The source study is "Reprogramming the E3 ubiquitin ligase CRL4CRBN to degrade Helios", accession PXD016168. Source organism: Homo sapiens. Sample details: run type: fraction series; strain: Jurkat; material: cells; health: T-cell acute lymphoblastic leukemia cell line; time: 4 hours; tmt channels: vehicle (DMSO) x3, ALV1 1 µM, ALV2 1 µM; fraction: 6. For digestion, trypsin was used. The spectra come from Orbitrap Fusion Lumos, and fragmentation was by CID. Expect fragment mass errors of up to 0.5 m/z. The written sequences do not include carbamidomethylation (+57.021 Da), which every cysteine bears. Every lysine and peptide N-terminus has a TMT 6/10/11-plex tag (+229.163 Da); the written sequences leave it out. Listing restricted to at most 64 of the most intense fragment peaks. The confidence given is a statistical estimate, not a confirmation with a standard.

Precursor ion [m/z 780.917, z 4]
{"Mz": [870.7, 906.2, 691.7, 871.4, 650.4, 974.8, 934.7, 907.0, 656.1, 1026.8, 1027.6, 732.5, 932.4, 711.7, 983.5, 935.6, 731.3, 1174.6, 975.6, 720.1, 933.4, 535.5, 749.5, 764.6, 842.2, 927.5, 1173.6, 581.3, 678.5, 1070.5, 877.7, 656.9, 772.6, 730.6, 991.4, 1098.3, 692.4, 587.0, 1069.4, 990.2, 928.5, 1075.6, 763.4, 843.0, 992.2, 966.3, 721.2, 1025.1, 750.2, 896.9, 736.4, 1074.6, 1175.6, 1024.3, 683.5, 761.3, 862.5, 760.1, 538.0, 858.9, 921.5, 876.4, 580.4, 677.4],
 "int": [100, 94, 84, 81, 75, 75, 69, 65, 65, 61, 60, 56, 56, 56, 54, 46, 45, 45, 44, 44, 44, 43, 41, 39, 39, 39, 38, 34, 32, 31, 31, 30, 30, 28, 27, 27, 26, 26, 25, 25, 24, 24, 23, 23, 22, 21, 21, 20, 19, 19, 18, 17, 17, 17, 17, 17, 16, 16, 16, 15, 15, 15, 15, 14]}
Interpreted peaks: {"761.3": "y7", "932.4": "y9 +GN", "1069.4": "y10 +H", "870.7": "y17(2+)", "906.2": "y18(2+) +A", "974.8": "y19(2+) +H", "1024.3": "y20(2+) +V", "731.3": "b5", "927.5": "b7 +PV", "1074.6": "b8 +F", "1173.6": "b9 +V", "656.1": "b10(2+) +H", "691.7": "b11(2+) +A", "877.7": "b15(2+)", "934.7": "b16(2+) +N", "991.4": "b17(2+) +I", "1026.8": "b18(2+) +A", "730.6": "b19(3+) +H", "720.1": "y14(2+) or b12(2+)", "842.2": "y16(2+) or b14(2+)", "928.5": "b7 13C"}
Sequences that fit:
#1 TLEGTPVFVHAGPFANIAHGNSSIIADR [very high]
PTMs: only the fixed ones; Explained intensity: 42%; Cleavages seen: 12 of 27; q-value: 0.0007; Source protein: C-1-tetrahydrofolate synthase, cytoplasmic (MTHFD1, P11586); Location: 626-653; Species: Homo sapiens; Neutral mass: 3119.639 Da; Order taken from the database: T1-T5, P6-V7, G12-A15, G20-N21, S22-R28